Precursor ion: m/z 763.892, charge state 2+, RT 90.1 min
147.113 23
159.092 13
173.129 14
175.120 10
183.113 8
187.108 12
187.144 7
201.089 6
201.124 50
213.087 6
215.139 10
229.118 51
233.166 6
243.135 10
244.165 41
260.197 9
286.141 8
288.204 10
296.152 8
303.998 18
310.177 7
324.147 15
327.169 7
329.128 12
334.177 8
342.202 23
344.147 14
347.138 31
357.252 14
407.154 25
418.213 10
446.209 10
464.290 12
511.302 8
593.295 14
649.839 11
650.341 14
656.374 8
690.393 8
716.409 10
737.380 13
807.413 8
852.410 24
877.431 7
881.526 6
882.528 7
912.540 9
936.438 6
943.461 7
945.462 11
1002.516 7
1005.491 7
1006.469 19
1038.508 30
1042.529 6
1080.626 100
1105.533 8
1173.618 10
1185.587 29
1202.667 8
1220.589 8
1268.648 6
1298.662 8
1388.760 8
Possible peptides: {"DLLFK[Carboxymethyl]DSADGFLK": "likely, 75%"}
Peak annotations: 229.118 [b2], 201.124 [a2], 1038.508 [y9], 1185.587 [y10], 852.410 [y8], 147.113 [y1], 342.202 [b3], 593.295 [y10^2], 650.341 [y11^2 M+1], 737.380 [y7], 464.290 [y4], 649.839 [y11^2], 260.197 [y2], 1298.662 [y11], 877.431 [b7]

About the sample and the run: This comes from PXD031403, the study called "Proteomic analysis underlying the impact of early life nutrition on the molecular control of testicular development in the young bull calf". Sample from Bos taurus. Experimental condition: material: testes parenchyma. The enzyme used for digestion was trypsin. Spectra from Q Exactive, fragmentation method HCD.